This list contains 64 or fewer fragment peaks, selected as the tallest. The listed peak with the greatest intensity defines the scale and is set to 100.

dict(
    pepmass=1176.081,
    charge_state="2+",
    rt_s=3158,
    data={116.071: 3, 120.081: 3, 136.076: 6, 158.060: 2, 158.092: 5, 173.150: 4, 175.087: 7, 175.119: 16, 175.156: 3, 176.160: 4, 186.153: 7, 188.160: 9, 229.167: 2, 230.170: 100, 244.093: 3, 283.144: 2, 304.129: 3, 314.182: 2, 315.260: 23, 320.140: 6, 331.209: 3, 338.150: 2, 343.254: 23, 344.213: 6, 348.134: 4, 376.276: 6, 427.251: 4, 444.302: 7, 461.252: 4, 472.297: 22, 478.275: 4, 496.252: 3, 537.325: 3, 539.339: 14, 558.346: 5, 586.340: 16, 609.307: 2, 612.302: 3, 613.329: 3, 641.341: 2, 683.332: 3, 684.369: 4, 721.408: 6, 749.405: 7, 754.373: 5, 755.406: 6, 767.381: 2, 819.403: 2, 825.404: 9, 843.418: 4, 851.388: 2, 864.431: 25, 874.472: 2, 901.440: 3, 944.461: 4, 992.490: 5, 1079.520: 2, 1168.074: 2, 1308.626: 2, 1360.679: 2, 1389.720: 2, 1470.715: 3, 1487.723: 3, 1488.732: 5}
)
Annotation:
m/z 120.081: F immonium
m/z 136.076: Y immonium
m/z 158.092: y1-NH3
m/z 175.119: y1
m/z 230.170: tag ion
m/z 244.093: internal EN
m/z 304.129: internal TW[Oxidation]
m/z 314.182: y3-NH3
m/z 315.260: a1
m/z 331.209: y3
m/z 343.254: b1
m/z 444.302: a2
m/z 461.252: y4-NH3
m/z 472.297: b2
m/z 478.275: y4
m/z 558.346: a3
m/z 586.340: b3
m/z 641.341: y5
m/z 721.408: a4
m/z 749.405: b4
m/z 843.418: y6
m/z 864.431: b5
m/z 944.461: y7
m/z 992.490: b6
m/z 1079.520: b7
m/z 1308.626: b9
m/z 1470.715: y12-NH3
m/z 1487.723: y12
m/z 1488.732: y12 isotope
Proposed sequence: [TMT6plex]-IENYDQSTQVTW[Oxidation]YFGVR, highly likely, 90%
Molecular formula: C104[13C]4H156N25[15N]O33
Share of listed intensity explained: 69%
Source protein: Titin (Ttn, A2ASS6)
Taxon: Mus musculus

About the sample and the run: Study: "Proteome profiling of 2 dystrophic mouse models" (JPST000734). The sample comes from Mus musculus. Conditions of this sample: strain: C57BL/6 background; material: tibialis anterior muscle; health: mixed: healthy and Duchenne muscular dystrophy models; time: 16 weeks of age; multiplexed genotypes: wild type, mdx, mdx52 (3 mice each); fraction: IEF fraction 32. Proteins were cut into peptides with trypsin. Spectra were acquired by HCD fragmentation; the instrument was Q Exactive.